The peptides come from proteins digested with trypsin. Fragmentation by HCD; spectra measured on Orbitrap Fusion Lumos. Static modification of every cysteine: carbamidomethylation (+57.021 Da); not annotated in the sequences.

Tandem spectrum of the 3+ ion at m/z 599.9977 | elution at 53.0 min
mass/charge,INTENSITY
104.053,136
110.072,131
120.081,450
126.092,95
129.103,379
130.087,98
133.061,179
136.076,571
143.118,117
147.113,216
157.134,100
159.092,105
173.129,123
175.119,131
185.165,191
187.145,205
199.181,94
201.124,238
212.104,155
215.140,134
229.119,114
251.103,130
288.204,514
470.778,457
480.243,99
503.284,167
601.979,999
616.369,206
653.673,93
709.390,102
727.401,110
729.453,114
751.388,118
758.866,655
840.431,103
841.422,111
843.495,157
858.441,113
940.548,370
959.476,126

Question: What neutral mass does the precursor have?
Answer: Result 1796.971 Da; calc: (m/z − 1.00728) × 3.

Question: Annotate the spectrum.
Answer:
* 147.113 = y1
* 503.284 = y4
* 616.369 = y5
* 729.453 = y6
* 843.495 = y7
* 940.548 = y8
* 470.778 = y8²⁺
* 727.401 = b6
* 858.441 = b7
* 129.103 = y1-H2O
* 130.087 = y1-NH3
* 709.390 = b6-H2O
* 840.431 = b7-H2O
* 841.422 = b7-NH3
* 104.053 = imm. M

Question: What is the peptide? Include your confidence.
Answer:
1. QKEVLEMPNLIEVQK [0.99]

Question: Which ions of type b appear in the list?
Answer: b6 and b7.

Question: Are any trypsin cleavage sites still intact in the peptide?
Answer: The sequence shows 1: after K2.